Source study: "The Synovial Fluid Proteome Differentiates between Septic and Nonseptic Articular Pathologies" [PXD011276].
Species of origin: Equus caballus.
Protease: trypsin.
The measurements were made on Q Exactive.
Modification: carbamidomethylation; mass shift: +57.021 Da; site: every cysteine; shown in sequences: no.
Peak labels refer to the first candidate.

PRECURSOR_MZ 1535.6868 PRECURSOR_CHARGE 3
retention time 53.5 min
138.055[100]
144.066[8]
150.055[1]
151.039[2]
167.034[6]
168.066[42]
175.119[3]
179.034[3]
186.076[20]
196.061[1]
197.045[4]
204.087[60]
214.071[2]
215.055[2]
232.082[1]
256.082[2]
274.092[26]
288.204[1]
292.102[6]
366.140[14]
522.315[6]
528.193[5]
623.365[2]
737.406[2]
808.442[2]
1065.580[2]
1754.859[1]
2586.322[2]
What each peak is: no assignments
Proposed peptides: unidentified